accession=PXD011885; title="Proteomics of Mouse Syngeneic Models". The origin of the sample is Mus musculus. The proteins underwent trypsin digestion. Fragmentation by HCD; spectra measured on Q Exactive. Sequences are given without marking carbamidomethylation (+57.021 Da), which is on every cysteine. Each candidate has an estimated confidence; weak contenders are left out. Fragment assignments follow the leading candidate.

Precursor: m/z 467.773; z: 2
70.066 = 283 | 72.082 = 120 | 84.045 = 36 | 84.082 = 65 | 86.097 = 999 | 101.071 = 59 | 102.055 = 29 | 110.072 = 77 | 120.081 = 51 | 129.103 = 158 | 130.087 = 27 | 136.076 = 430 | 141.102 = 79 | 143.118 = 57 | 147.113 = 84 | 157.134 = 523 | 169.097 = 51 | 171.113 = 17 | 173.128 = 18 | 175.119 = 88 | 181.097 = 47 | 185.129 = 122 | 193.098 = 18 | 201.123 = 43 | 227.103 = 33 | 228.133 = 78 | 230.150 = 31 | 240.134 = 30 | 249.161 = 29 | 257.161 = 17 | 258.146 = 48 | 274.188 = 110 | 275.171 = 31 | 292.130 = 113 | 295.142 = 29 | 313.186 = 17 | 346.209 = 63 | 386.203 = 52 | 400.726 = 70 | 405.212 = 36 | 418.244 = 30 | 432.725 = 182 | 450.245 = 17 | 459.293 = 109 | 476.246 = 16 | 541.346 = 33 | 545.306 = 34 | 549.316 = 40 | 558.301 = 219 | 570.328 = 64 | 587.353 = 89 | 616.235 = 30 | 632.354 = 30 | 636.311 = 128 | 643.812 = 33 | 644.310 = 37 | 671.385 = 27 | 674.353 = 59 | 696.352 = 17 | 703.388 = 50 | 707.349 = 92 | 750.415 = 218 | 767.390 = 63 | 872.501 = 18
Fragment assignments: 147.11 = y1 | 275.17 = y2 | 346.21 = y3 | 459.29 = y4 | 230.15 = y4^2+ | 587.35 = y5 | 750.42 = y6 | 185.13 = b2 | 476.25 = b4 | 129.10 = y1-H2O | 130.09 = y1-NH3 | 257.16 = y2-H2O | 258.15 = y2-NH3 | 570.33 = y5-NH3 | 157.13 = a2 | 292.13 = int. YQ | 313.19 = int. QLA | 405.21 = int. LYQ | 84.05 = immonium Q-NH3 | 84.08 = immonium K-NH3 | 86.10 = immonium L/I | 101.07 = immonium Q | 136.08 = immonium Y
Sequences that fit: {"ALYQLAQK": "99%"}
Elemental formula: C43H71N11O12
Intensity explained: 57%
Bonds covered: 6 of 7
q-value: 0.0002
Protein's organism: Mus musculus
Measured neutral mass: 933.531 Da